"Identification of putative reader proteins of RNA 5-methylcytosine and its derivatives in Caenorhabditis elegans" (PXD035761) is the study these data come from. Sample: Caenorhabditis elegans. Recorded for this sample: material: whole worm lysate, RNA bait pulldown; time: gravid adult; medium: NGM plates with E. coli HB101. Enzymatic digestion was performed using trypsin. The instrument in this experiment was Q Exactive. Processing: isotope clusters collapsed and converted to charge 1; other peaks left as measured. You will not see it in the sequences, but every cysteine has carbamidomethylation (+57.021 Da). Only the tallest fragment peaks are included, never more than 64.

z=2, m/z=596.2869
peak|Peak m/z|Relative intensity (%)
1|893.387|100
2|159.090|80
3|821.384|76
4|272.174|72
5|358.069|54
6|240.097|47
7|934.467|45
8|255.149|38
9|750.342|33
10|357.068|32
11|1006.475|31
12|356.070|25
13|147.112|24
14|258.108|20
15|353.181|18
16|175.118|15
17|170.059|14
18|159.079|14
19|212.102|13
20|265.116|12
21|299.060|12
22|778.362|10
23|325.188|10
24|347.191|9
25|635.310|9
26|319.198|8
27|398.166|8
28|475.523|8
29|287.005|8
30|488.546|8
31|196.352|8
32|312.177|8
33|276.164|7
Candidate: EQIADMANTAK
Estimated confidence: firm, 99%
Theoretical neutral mass: 1190.5601 Da
Explained intensity: 32%
Cleavages seen: 6 of 10
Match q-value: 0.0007
Protein: Delta(3),Delta(2)-enoyl-CoA isomerase (ech-4, Q09603)
Residues: 202-212
Species: Caenorhabditis elegans
Neutral mass: 1190.559 Da
Order taken from the database: E1-Q2, M6-N8, T9-A10
Marked peaks:
821.384,y8
240.097,b2-H2O
934.467,y9
750.342,y7
147.112,y1
258.108,b2
353.181,b3-H2O
635.310,y6
319.198,y3